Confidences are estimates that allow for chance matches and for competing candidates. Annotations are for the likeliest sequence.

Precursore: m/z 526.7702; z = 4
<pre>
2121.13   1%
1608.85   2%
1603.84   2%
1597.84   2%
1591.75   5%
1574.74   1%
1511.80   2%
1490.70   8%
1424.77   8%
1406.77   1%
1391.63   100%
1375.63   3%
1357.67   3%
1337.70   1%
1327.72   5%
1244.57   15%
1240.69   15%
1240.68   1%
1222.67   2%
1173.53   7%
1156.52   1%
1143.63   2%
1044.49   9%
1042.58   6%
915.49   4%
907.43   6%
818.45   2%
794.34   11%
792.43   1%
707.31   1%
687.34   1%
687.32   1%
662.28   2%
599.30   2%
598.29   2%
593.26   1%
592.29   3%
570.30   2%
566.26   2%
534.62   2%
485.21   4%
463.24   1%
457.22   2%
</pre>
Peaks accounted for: y_9+ 1042.58, y_10+ +T 1143.63, y_11+ +P 1240.69, y_12+ +S 1327.72, y_13+ +P 1424.77, y_14+ +S 1511.80, y_15+ +P 1608.85, b_6+ 593.26, y_11-H2O+ 1222.67, y_13-H2O+ 1406.77, b_7-H2O+ 662.28, b_18-NH3++ 907.43
Rank 1: SFSSSPSPSPTPSPHRPPVR
P(correct): 0.90
Modified residues: none
Formula: C92H142N28O29
Monoisotopic mass: 2103.0498 Da
Precursor error: +0.9 ppm
Share of listed intensity explained: 21%
Source protein: Zinc finger CCCH domain-containing protein 18 (Zc3h18, Q0P678)
Location: 597-616
Protein's organism: Mus musculus
Precursor neutral mass: 2103.052 Da
Order taken from the database: S1-S5, P12-R20

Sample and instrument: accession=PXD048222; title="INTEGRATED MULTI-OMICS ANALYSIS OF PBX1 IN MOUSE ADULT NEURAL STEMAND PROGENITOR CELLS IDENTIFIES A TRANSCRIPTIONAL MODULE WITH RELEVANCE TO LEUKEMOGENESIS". Sample species: Mus musculus. Digestion: trypsin. The spectra were recorded on timsTOF Pro 2. The peak lists were processed by MaxQuant, which moves fragments of known charge to their 1+ m/z.